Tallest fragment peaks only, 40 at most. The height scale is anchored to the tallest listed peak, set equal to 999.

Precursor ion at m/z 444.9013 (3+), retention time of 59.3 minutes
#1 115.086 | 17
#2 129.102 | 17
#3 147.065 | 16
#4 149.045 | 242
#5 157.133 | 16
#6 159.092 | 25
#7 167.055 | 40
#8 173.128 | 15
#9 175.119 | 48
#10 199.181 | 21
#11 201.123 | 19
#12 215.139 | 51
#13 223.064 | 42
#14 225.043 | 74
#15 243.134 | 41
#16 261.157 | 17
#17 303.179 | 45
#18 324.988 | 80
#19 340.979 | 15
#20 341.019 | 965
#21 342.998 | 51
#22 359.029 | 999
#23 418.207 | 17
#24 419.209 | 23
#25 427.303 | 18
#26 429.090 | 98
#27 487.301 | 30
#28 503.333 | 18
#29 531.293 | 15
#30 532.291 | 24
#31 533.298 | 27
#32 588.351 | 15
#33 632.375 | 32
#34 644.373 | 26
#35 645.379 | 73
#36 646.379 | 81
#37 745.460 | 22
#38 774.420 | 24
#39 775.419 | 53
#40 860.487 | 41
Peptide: AASGWDIETVKR
Est. probability: 90%
Elemental formula: C58H93N17O19 | Matched intensity: 6% | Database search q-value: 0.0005 | Source protein: Mce-family protein Mce1C (mce1C, O07415) | Observed mass: 1331.682 Da | Order taken from the database: A1-W5, T9-K11
What each peak is:
#1 115.086 | 17 <a_2>
#2 129.102 | 17 <?>
#3 147.065 | 16 <?>
#4 149.045 | 242 <?>
#5 157.133 | 16 <?>
#6 159.092 | 25 <immonium W>
#7 167.055 | 40 <?>
#8 173.128 | 15 <?>
#9 175.119 | 48 <y_1>
#10 199.181 | 21 <?>
#11 201.123 | 19 <?>
#12 215.139 | 51 <?>
#13 223.064 | 42 <?>
#14 225.043 | 74 <?>
#15 243.134 | 41 <?>
#16 261.157 | 17 <?>
#17 303.179 | 45 <?>
#18 324.988 | 80 <?>
#19 340.979 | 15 <?>
#20 341.019 | 965 <?>
#21 342.998 | 51 <?>
#22 359.029 | 999 <?>
#23 418.207 | 17 <?>
#24 419.209 | 23 <?>
#25 427.303 | 18 <?>
#26 429.090 | 98 <?>
#27 487.301 | 30 <?>
#28 503.333 | 18 <y_4>
#29 531.293 | 15 <?>
#30 532.291 | 24 <?>
#31 533.298 | 27 <?>
#32 588.351 | 15 <?>
#33 632.375 | 32 <y_5>
#34 644.373 | 26 <?>
#35 645.379 | 73 <?>
#36 646.379 | 81 <?>
#37 745.460 | 22 <y_6>
#38 774.420 | 24 <?>
#39 775.419 | 53 <?>
#40 860.487 | 41 <y_7>

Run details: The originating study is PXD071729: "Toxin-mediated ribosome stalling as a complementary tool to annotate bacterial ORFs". The sample is from Mycobacterium tuberculosis H37Rv. Protease: trypsin. The mass spectrometer used for acquisition was Orbitrap Eclipse.